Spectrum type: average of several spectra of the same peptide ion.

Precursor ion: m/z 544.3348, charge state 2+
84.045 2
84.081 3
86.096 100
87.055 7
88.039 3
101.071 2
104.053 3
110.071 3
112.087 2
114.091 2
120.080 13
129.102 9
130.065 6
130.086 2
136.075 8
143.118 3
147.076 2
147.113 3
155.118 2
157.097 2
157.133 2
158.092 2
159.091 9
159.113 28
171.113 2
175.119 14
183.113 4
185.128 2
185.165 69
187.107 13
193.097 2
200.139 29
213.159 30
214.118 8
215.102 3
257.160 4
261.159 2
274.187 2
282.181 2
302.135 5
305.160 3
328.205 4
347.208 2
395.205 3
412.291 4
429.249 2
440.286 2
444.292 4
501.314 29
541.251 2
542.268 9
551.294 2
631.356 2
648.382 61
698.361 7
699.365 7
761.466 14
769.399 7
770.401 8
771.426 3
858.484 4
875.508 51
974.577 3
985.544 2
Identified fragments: 86.10 Imm-L/I, 87.06 Imm-N, 112.09 Imm-R-17, 120.08 Imm-F, 143.12 internal GI-28, 158.09 y1-17, 171.11 internal GI, 175.12 y1, 185.17 a2, 213.16 b2, 214.12 internal VN, 257.16 y2-17, 261.16 internal IF, 274.19 y2, 412.29 a4, 440.29 b4, 444.29 y4, 501.31 y5, 631.36 y6-17, 648.38 y6, 761.47 y7, 858.48 y8-17, 875.51 y8, 974.58 y9
Candidate sequences:
- LVNIFGGIVR (prob. 99%)
Mods: none | Elemental formula: C51H86N14O12 | Bonds covered: 8 of 9 | Residues the ladder does not order: G7-I8

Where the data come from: Sample source (organism): Escherichia coli. Fragmentation type: HCD.